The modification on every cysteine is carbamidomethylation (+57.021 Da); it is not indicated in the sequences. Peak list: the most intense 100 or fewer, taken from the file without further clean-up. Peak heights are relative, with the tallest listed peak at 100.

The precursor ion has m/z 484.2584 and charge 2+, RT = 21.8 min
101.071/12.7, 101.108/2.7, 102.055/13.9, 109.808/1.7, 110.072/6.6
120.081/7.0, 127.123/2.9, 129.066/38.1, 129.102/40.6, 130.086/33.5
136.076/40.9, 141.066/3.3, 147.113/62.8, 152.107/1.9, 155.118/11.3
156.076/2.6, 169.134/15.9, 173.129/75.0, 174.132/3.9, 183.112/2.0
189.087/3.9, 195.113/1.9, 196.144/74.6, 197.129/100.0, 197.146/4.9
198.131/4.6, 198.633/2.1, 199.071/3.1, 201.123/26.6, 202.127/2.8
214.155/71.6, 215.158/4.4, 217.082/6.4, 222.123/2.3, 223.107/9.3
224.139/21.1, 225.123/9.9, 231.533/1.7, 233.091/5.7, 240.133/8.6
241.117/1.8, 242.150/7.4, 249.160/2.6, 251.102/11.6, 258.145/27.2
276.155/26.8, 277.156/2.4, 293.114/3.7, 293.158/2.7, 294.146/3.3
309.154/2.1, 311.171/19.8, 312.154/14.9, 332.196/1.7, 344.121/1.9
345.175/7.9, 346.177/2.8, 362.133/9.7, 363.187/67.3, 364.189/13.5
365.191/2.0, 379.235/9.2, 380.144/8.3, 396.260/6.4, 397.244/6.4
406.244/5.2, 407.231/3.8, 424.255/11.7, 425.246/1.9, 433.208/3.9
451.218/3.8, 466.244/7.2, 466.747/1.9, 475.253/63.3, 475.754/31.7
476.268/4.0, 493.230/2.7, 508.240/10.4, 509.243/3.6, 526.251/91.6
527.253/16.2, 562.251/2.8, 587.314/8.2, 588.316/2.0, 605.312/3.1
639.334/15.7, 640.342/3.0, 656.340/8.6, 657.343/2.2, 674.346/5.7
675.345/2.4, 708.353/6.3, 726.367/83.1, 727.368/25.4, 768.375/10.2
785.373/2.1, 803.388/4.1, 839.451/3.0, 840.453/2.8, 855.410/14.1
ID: QISIYSEK
Probability correct: 99%
Modified residues: none
Mass error: +0.0 ppm
Intensity explained: 73%
Residues the ladder does not order: none
Ion assignments: 526.251: y4; 726.367: y6; 173.129: IS-CO internal; 214.155: a2; 363.187: y3; 475.253: p-H2O++; 147.113: y1; 136.076: Y immonium; 129.102: y1-H2O; 130.086: y1-NH3; 475.754: p-H2O++ M+1; 258.145: y2-H2O; 276.155: y2; 201.123: IS internal; 727.368: y6 M+1; 224.139: b2-H2O; 311.171: b3-H2O; 527.253: y4 M+1; 639.334: y5; 312.154: b3-NH3; 102.055: E immonium; 364.189: SIY internal; 101.071: a1; 424.255: b4-H2O; 251.102: YS internal; 508.240: y4-H2O; 225.123: b2-NH3; 362.133: YSE-H2O internal; 223.107: YS-CO internal; 380.144: YSE internal; 587.314: b5-H2O; 345.175: y3-H2O; 242.150: b2; 217.082: SE internal; 708.353: y6-H2O; 233.091: YS-H2O internal; 674.346: b6-H2O; 215.158: a2 M+1; 803.388: b7-H2O; 189.087: SE-CO internal; 174.132: IS-CO internal M+1; 451.218: SIYS internal; 509.243: y4-H2O M+1; 199.071: SE-H2O internal; 640.342: y5 M+1; 839.451: y7; 346.177: SIY-H2O internal; 202.127: IS internal M+1; 840.453: y7 M+1; 101.108: K immonium; 493.230: IYSE internal; 249.160: IY-CO internal; 675.345: b6-H2O M+1; 277.156: IY internal; 365.191: SIY internal M+1; 183.112: IS-H2O internal; 588.316: b5-H2O M+1

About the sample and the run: Enzyme: trypsin. Precursors were fragmented using HCD; instrument: Q Exactive HF.